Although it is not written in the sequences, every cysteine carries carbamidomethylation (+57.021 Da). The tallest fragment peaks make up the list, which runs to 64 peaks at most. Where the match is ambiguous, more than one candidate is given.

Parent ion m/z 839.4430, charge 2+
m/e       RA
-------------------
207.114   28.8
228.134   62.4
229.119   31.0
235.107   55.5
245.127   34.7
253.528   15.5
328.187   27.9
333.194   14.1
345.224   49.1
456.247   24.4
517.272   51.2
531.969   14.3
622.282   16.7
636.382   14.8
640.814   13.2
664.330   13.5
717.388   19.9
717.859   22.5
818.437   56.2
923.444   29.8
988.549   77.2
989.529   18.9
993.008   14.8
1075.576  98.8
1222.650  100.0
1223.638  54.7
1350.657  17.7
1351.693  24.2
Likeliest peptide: LDVQFSGLTK(lac)GDAVR 75%
Assignments:
345.224: y3+
517.272: y5+
717.388: y6+
818.437: y7+
988.549: y9+
1075.576: y10+
1222.650: y11+
229.119: b2+
328.187: b3+
456.247: b4+
207.114: int. FS-CO
228.134: int. VQ
235.107: int. FS

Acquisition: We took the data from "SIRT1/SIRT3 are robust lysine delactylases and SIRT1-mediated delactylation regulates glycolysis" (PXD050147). Taxonomy: Homo sapiens. Experimental condition: strain: HepG2; material: cells; health: hepatoblastoma; genotype: SIRT1 knockout; extract: lysine lactylation peptide enrichment (pan anti-Kla). The peptides come from proteins digested with trypsin. Tandem mass spectra were obtained on Q Exactive HF by means of HCD fragmentation.